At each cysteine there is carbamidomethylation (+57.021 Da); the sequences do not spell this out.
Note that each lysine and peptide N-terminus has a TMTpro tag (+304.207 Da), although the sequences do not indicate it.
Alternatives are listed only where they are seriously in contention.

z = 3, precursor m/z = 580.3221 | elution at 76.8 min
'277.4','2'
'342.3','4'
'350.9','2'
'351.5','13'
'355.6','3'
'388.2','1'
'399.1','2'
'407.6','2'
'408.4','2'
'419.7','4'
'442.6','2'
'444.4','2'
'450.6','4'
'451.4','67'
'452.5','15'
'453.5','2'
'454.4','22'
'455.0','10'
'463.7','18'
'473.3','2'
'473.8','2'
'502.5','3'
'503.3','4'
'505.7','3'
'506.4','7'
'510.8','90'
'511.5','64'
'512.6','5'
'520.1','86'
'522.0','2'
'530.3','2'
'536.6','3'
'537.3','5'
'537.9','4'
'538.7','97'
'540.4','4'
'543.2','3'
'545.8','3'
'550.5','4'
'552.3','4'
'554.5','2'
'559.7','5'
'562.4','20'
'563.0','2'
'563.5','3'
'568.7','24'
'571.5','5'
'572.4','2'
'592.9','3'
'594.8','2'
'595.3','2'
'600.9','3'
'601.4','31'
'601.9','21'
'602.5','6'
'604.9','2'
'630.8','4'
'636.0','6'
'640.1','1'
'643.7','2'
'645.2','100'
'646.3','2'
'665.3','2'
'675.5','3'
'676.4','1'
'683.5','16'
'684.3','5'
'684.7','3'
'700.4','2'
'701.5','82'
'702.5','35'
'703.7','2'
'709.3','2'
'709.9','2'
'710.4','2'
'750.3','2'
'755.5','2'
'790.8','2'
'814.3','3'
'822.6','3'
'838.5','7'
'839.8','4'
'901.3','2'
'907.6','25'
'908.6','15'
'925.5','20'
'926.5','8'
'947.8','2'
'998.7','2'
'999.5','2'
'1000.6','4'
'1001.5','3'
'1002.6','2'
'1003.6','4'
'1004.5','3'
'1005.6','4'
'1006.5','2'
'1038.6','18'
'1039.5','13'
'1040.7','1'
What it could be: {"QEFESIYSK": "99%"}
Mods: only the fixed ones | Molecular formula: C67[13C]14H125N13[15N]4O24 | Backbone bonds with an ion: 6 of 8 | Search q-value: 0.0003 | Protein: Recoverin (Rcvrn, P34057) | Residues: 47-55 | Taxon: Mus musculus | Observed mass: 1737.944 Da | Residues whose order the peaks leave open: Q1-E2, F3-E4
Fragment assignments: {"y3++": 351.5, "b4++": 419.7, "y1": 451.4, "y1 isotope": 452.5, "b5-H2O++": 454.4, "b5++": 463.7, "b6-H2O++": 510.8, "b6++": 520.1, "b2": 562.4, "b7++": 601.4, "b8++": 645.2, "y3-H2O": 683.5, "y3-H2O isotope": 684.3, "y3": 701.5, "y3 isotope": 702.5, "b4": 838.5, "b5-H2O": 907.6, "b5-H2O isotope": 908.6, "b5": 925.5, "b5 isotope": 926.5, "b6": 1038.6, "b6 isotope": 1039.5}

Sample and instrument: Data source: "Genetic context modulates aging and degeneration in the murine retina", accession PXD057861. Source organism: Mus musculus. Sample details: material: retina; mixed conditions: nine mouse strains at 4, 12 and 18 months, both sexes, plus pooled carrier channel. The proteins underwent trypsin digestion. Fragmentation was carried out by CID, with Orbitrap Eclipse as the instrument. Fragment m/z values are accurate only to about 0.5.